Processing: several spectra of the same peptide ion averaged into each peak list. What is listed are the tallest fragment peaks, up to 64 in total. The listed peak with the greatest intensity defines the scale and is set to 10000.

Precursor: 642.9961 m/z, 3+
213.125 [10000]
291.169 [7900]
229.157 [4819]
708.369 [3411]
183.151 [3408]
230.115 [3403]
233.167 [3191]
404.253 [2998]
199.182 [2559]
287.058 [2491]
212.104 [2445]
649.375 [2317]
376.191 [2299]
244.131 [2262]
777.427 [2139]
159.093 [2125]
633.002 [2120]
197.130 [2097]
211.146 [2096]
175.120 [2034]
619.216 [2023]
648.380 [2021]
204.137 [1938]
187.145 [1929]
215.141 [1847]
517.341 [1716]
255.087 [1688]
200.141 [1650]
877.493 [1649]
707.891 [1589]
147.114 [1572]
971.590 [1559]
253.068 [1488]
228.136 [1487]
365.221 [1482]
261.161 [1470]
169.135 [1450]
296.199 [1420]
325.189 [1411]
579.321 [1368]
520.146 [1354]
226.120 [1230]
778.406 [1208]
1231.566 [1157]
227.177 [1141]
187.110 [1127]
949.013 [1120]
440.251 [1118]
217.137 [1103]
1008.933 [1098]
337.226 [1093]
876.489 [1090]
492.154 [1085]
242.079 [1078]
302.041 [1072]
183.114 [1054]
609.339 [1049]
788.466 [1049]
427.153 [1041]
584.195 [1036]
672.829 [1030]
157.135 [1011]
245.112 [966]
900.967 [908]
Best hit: LFDVTMALC[Carbamidomethyl]VEMLISGK
Probability: 99%
Also possible: none
Modified residues: carbamidomethylation on C9 | Formula: C85H143N19O25S3 | Share of listed intensity explained: 24% | Cleavages seen: 10 of 16 | Protein: Thymidine phosphorylase (deoA, P07650) | Order not fixed by the main ion series: L1-F2, V4-C9
Assignments: y(1) 147.114, y(2)-NH3 187.110, y(2) 204.137, a(2) 233.167, b(2) 261.161, y(3) 291.169, b(3) 376.191, y(4) 404.253, y(5) 517.341, y(6) 648.380, y(7) 777.427, y(8) 876.489

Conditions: Taxon: Escherichia coli. Fragmentation | HCD.